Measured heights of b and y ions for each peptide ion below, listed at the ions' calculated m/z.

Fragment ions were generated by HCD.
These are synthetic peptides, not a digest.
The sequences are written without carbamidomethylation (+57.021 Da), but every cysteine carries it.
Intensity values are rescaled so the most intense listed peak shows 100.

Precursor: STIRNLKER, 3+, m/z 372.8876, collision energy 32
175.119 100 y1+
189.087 6 b2+
304.162 20 y2+
408.246 13 y6++
432.257 19 y3+
458.272 6 b4+
464.788 46 y7++
515.312 37 y8++
545.341 6 y4+
659.383 7 y5+

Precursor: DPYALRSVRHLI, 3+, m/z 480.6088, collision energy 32
132.102 4 y1+
213.087 7 b2+
245.186 2 y2+
358.690 1 b6++
376.150 2 b3+
382.245 2 y3+
440.777 2 y7++
447.187 1 b4+
497.319 12 y8++
529.791 1 b9++
532.838 55 y9++
538.346 1 y4+
598.320 4 b10++
614.370 100 y10++
637.414 1 y5+
654.862 3 b11++
662.896 11 y11++
724.446 2 y6+

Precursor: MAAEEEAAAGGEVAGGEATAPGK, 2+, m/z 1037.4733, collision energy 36
147.113 5 y1+
203.085 22 b2+
204.134 17 y2+
274.122 22 b3+
301.187 100 y3+
372.224 23 y4+
403.165 11 b4+
473.272 10 y5+
532.207 5 b5+
544.309 11 y6+
661.250 6 b6+
730.373 4 y8+
732.287 6 b7+
787.394 15 y9+
858.432 10 y10+
957.500 6 y11+
1143.564 5 y13+
1200.585 18 y14+
1271.623 10 y15+
1342.660 8 y16+
1413.697 4 y17+

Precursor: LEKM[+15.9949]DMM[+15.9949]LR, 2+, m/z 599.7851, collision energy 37
175.119 49 y1+
243.134 18 b2+
288.203 14 y2+
435.238 5 y3+
478.722 22 y7++
518.264 5 b4+
543.243 4 y8++
566.279 31 y4+
681.306 45 y5+
764.332 100 b6+
956.436 8 y7+

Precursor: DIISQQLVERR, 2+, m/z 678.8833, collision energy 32
175.119 39 y1+
229.118 43 b2+
331.220 28 y2+
336.711 1 y5++
342.202 16 b3+
400.741 2 y6++
429.234 6 b4+
460.263 3 y3+
464.770 5 y7++
508.286 16 y8++
557.293 2 b5+
559.331 3 y4+
564.828 18 y9++
621.370 100 y10++
672.415 4 y5+
685.352 7 b6+
798.436 4 b7+
800.474 4 y6+
897.504 1 b8+
928.532 3 y7+
1015.564 10 y8+
1026.547 1 b9+
1128.648 2 y9+
1182.648 5 b10+

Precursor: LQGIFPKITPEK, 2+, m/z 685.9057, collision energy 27
147.113 15 y1+
242.150 70 b2+
276.155 2 y2+
299.171 57 b3+
373.208 40 y3+
406.747 4 y7++
412.255 21 b4+
474.256 17 y4+
480.282 7 y8++
536.824 2 y9++
559.324 8 b5+
565.334 43 y10++
587.340 13 y5+
629.364 43 y11++
715.435 5 y6+
784.472 1 b7+
812.488 67 y7+
897.556 7 b8+
959.556 75 y8+
998.603 16 b9+
1072.640 11 y9+
1129.662 100 y10+
1224.699 8 b11+
1257.720 1 y11+

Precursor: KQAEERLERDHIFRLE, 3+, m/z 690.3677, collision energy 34
110.071 16 imm H
148.060 23 y1+
257.161 10 b2+
261.145 9 y2+
328.198 4 b3+
407.732 4 y6++
417.246 7 y3+
457.241 4 b4+
465.246 3 y7++
543.296 28 y8++
564.314 17 y4+
570.810 17 b9++
586.283 6 b5+
607.817 3 y9++
628.323 100 b10++
664.359 15 y10++
677.398 16 y5+
696.853 11 b11++
742.410 16 y11++
753.395 4 b12++
806.931 11 y12++
814.457 81 y6+
826.929 5 b13++
871.453 5 y13++
906.971 12 y14++
929.484 11 y7+
971.000 5 y15++
984.511 6 b8+

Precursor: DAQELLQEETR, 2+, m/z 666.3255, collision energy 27
175.119 25 y1+
187.071 26 b2+
276.167 13 y2+
315.130 29 b3+
405.209 12 y3+
444.173 55 b4+
534.252 39 y4+
557.257 35 b5+
573.293 22 y9++
662.310 91 y5+
670.341 21 b6+
775.394 100 y6+
798.399 32 b7+
888.479 67 y7+
1017.521 63 y8+